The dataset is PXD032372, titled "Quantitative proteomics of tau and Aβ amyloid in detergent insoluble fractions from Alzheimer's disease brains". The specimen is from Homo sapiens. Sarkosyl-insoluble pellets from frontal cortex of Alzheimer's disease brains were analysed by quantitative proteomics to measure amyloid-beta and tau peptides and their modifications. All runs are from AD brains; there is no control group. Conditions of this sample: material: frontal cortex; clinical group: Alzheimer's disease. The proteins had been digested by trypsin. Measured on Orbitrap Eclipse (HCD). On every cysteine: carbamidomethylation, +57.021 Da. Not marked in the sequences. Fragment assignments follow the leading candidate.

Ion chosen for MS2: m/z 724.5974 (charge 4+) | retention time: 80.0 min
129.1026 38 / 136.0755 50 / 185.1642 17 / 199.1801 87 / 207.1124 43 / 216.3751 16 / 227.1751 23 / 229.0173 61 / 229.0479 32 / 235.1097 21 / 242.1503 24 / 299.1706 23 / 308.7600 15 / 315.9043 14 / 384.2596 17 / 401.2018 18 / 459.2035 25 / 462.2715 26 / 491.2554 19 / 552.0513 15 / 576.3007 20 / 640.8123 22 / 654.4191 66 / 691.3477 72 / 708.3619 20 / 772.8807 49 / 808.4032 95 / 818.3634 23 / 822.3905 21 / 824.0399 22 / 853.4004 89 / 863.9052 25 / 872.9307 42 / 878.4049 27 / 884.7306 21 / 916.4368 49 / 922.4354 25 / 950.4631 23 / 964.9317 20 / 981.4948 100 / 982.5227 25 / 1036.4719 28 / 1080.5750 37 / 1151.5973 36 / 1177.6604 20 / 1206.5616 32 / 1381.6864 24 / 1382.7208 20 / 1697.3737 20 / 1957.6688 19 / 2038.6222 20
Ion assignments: immonium Y 136.0755, a2 199.1801, b2 227.1751, int. TEAV 401.2018, y4 462.2715, y8²⁺ 491.2554, y10²⁺ 576.3007, y12²⁺ 691.3477, y13²⁺ 772.8807, y14²⁺ 808.4032, b7 822.3905, y7 853.4004, y15-H2O²⁺ 863.9052, y15²⁺ 872.9307, y16²⁺ 916.4368, b8 950.4631, y17-NH3²⁺ 964.9317, y8 981.4948, y9 1080.5750, y10 1151.5973, y12 1381.6864
Leading candidate: LLEAHEEQNSEAYTEAVKEFDSISR
Confidence: very high, 99%
Chemical formula: C124H191N33O47; Mass error: +1.2 ppm; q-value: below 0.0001